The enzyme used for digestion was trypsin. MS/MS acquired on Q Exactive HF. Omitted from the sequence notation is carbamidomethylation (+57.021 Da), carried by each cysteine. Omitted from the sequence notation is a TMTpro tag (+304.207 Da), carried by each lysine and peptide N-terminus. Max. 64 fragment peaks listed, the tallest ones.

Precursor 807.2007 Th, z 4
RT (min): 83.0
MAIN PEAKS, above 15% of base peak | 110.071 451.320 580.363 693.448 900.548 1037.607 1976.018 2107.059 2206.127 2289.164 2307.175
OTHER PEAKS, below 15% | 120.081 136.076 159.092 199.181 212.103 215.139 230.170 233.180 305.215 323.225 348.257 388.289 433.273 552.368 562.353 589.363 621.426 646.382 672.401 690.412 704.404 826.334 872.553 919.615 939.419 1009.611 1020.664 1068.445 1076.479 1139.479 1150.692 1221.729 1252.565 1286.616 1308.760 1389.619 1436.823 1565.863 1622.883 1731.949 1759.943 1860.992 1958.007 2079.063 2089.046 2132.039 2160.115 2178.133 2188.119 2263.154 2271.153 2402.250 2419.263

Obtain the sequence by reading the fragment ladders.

The precursor is at m/z 807.2007, its charge is 4+, and its neutral mass is 3224.774 Da.

y series, read from the C-terminus, beginning at water plus a proton (19.018):
y1 451.320: +432.302 = K(+304.21)
y2 580.363: +129.043 = E
y3 693.448: +113.085 = L/I
y5 919.615: +226.167 = possibly L/I + L/I
y6 1020.664: +101.049 = T
What is left from the last y ion to MH+: 2205.12 = a stretch that the mass alone does not identify

b series from the N-terminal end, starting value H+ (1.007):
b1 433.273: +432.266 = Q with the terminal +304.21
b? 589.363: +156.090 = a gap, perhaps R, or G + V
b? 690.412: +101.049 = T
b? 900.548: +210.136 = a gap, perhaps L/I + P
b? 1037.607: +137.059 = H
b? 1150.692: +113.085 = L/I
b? 1221.729: +71.037 = A
b? 1308.760: +87.031 = S
b? 1436.823: +128.063 = Q
b? 1565.863: +129.040 = E
b? 1622.883: +57.020 = G
b? 1759.943: +137.060 = H
b? 1860.992: +101.049 = T
b? 1976.018: +115.026 = D
b? 2107.059: +131.041 = M
b? 2206.127: +99.068 = V
b? 2307.175: +101.048 = T

The steps fix Q[156.090]T[210.136]HLASQEGHTDMVT[226.167]LEK, where a mass stands for residues that they leave open. L is written for L/I.

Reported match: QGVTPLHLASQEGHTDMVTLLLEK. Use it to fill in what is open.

Gap 156.090 -> GV (156.090)
Gap 210.136 -> PL (210.137)
Gap 226.167 -> LL (226.168)
The whole peptide comes to 3224.772 Da, against 3224.774 measured.

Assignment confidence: almost certain, 99%
Peak annotations: 451.320: y_1, 580.363: y_2, 693.448: y_3, 919.615: y_5, 1020.664: y_6, 433.273: b_1, 589.363: b_3, 690.412: b_4, 900.548: b_6, 1037.607: b_7, 1150.692: b_8, 1221.729: b_9, 1308.760: b_10, 1436.823: b_11, 1565.863: b_12, 1622.883: b_13, 1759.943: b_14, 1860.992: b_15, 1976.018: b_16, 2107.059: b_17, 2206.127: b_18, 2307.175: b_19, 562.353: y_2-H2O, 672.401: b_4-H2O, 1958.007: b_16-H2O, 2089.046: b_17-H2O, 2188.119: b_18-H2O, 2289.164: b_19-H2O, 2402.250: b_20-H2O, 872.553: a_6, 1009.611: a_7, 1731.949: a_14, 2079.063: a_17, 2178.133: a_18, 215.139: int(TL), 110.071: imm(H), 305.215: whole tag